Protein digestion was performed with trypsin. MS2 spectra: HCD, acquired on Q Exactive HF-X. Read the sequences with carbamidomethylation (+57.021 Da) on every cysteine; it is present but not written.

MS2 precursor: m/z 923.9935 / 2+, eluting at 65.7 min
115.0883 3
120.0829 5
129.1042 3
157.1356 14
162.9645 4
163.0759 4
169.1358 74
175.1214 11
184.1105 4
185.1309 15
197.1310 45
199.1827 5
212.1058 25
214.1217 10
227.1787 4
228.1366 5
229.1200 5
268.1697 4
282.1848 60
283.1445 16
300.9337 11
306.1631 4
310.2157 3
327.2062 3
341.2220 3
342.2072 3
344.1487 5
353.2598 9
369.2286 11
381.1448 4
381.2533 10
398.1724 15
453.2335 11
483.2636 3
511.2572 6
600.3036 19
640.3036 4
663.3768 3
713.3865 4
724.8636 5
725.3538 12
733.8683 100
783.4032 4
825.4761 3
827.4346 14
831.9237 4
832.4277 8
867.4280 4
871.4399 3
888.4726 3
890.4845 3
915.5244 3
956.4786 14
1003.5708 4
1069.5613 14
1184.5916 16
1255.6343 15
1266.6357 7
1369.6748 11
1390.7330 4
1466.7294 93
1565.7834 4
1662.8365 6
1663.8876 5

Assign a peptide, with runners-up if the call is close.
ALPVPNADLENIFFMR (99%)

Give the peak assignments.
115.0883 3 n/a
120.0829 5 imm. F
129.1042 3 n/a
157.1356 14 a2
162.9645 4 n/a
163.0759 4 n/a
169.1358 74 internal PV-CO
175.1214 11 y1
184.1105 4 internal PN-CO
185.1309 15 b2
197.1310 45 internal PV
199.1827 5 n/a
212.1058 25 internal PN
214.1217 10 n/a
227.1787 4 n/a
228.1366 5 internal NI
229.1200 5 internal DL
268.1697 4 n/a
282.1848 60 b3
283.1445 16 internal PNA
300.9337 11 n/a
306.1631 4 y2
310.2157 3 internal LPV
327.2062 3 n/a
341.2220 3 n/a
342.2072 3 n/a
344.1487 5 n/a
353.2598 9 a4
369.2286 11 n/a
381.1448 4 n/a
381.2533 10 b4
398.1724 15 internal PNAD
453.2335 11 y3
483.2636 3 n/a
511.2572 6 internal PNADL
600.3036 19 y4
640.3036 4 internal PNADLE
663.3768 3 n/a
713.3865 4 y5
724.8636 5 y12-H2O²⁺
725.3538 12 y12-NH3²⁺
733.8683 100 y12²⁺
783.4032 4 y13²⁺
825.4761 3 n/a
827.4346 14 y6
831.9237 4 y14²⁺
832.4277 8 y14²⁺+i
867.4280 4 n/a
871.4399 3 n/a
888.4726 3 y15²⁺
890.4845 3 n/a
915.5244 3 n/a
956.4786 14 y7
1003.5708 4 n/a
1069.5613 14 y8
1184.5916 16 y9
1255.6343 15 y10
1266.6357 7 n/a
1369.6748 11 y11
1390.7330 4 n/a
1466.7294 93 y12
1565.7834 4 n/a
1662.8365 6 n/a
1663.8876 5 n/a

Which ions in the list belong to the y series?
y1, y2, y3, y4, y5, y6, y7, y8, y9, y10, y11, y12, y13, y14 and y15.

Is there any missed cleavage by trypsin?
Zero missed sites.

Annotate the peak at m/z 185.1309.
What appears at m/z 185.1309 is b2, namely the first 2 residues (AL), charge 1+.